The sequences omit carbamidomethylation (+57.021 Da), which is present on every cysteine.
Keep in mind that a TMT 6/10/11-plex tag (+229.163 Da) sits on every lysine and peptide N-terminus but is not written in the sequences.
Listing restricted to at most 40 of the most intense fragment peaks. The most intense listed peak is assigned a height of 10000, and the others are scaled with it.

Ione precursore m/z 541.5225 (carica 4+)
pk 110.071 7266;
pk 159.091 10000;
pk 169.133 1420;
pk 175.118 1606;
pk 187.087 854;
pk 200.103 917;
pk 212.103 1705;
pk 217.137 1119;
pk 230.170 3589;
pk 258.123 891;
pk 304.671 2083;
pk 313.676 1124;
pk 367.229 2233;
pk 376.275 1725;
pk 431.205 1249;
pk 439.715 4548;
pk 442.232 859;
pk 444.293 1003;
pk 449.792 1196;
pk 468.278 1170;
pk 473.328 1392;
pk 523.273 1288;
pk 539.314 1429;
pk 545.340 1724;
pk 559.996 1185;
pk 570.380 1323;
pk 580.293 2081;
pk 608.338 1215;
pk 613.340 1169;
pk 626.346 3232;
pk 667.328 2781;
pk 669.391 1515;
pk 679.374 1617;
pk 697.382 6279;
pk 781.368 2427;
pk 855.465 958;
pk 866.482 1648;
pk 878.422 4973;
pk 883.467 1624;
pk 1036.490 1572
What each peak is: immonium H 110.071; immonium W 159.091; y1 175.118; internal PN 212.103; intact tag 230.170; internal AW 258.123; b4-18^2+ 304.671; b4^2+ 313.676; b1 367.229; y8-17^2+ 431.205; y8^2+ 439.715; b6^2+ 442.232; b2 468.278; y4 523.273; b3 539.314; y5 580.293; b4-18 608.338; b4 626.346; y6 667.328; a5 669.391; b5-18 679.374; b5 697.382; y7 781.368; a6 855.465; y8 878.422; b6 883.467; y10 1036.490
Best hit: HTASAWLMSAPNSGPHNR (prob. 0.99)
Monoisotopic mass: 2162.0642 Da | Mass error: -1.5 ppm | Explained intensity: 81% | Bond coverage: 13 of 17 | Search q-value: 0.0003 | Protein match: N-acetylmuramoyl-L-alanine amidase (PGLYRP2, Q96PD5) | Location: 48-65 | Taxon: Homo sapiens | Neutral mass: 2162.061 Da

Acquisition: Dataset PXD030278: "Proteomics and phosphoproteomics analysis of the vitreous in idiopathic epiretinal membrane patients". The biological source of the sample is Homo sapiens. The sample: material: vitreous humor. The digest was prepared with trypsin. Acquisition details: instrument Orbitrap Exploris 480, fragmentation HCD.